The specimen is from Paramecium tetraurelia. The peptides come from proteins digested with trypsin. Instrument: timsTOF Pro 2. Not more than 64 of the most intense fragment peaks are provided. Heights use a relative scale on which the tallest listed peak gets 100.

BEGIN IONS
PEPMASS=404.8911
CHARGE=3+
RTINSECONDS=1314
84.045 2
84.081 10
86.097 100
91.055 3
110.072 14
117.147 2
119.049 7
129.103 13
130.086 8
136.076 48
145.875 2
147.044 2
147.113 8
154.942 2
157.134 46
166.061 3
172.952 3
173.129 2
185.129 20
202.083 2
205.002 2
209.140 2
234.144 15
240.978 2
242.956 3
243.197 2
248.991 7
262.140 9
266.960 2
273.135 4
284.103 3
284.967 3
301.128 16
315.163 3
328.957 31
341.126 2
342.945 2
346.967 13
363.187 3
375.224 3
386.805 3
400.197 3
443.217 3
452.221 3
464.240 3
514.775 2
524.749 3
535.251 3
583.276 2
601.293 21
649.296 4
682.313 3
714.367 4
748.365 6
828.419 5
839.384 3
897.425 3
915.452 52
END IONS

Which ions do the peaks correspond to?
147.113 = y1+ +K, 234.144 = y2+ +S, 363.187 = y3+ +E, 601.293 = y5+ +HT, 828.419 = y7+ +NI, 915.452 = y8+ +S, 514.775 = y9++ +L, 185.129 = b2+ +IA, 129.103 = y1-H2O+, 130.086 = y1-NH3+, 583.276 = y5-H2O+, 157.134 = a2+, 202.083 = internal SN, 315.163 = internal LSN, 452.221 = internal SNIH, 84.045 = imm(E-H2O), 84.081 = imm(K-NH3), 86.097 = imm(L/I), 110.072 = imm(H)

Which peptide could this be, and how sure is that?
IALSNIHTESK
Confidence: near certain, 99%